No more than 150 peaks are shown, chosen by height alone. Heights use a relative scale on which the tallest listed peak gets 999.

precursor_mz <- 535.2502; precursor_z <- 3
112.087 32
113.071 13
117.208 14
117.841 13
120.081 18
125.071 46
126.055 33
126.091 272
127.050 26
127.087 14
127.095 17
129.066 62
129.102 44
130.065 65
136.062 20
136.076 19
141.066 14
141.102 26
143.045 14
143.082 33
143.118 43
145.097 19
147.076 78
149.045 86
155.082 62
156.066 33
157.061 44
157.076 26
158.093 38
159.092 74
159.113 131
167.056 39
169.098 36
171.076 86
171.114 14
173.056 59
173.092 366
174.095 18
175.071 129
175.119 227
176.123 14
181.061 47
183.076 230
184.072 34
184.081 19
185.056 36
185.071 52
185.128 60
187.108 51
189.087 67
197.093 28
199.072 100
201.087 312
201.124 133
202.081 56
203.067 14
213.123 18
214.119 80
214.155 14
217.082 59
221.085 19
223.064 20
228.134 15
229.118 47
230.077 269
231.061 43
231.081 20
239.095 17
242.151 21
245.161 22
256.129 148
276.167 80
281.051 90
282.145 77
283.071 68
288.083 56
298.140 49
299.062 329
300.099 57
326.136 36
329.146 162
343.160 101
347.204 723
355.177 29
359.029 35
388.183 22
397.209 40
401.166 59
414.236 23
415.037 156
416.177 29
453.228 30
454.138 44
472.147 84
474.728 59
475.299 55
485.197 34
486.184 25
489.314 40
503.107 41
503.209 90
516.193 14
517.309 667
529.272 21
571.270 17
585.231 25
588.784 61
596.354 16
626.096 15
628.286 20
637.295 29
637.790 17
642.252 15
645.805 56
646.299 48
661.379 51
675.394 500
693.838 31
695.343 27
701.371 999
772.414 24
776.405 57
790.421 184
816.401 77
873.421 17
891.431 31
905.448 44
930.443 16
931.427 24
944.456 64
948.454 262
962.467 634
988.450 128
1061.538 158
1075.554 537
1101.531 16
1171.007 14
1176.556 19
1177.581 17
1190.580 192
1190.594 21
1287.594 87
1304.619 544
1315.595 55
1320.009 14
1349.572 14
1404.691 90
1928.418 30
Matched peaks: {"175.119": "y(1)+ +R", "228.134": "b(2)+ +QV", "343.160": "b(3)+ +D", "571.270": "b(5)+ +LD", "628.286": "b(6)+ +G", "1315.595": "b(12)+", "158.093": "y(1)-NH3+", "326.136": "b(3)-NH3+", "1287.594": "a(12)+", "112.087": "R-NH3 immonium", "176.123": "y(1)+ M+1"}
Shortlist:
1. QVDLDGENILCDNR, 60%

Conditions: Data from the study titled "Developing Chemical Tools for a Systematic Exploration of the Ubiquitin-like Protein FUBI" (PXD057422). The analysed material came from Homo sapiens. Conditions of this sample: strain: HEK293T; material: cell lysate pulldown; extract: neutravidin affinity pulldown. Proteins were digested with trypsin. For these measurements the instrument was Orbitrap Exploris 480. Charge deconvolution was applied to those fragments whose charge was readable.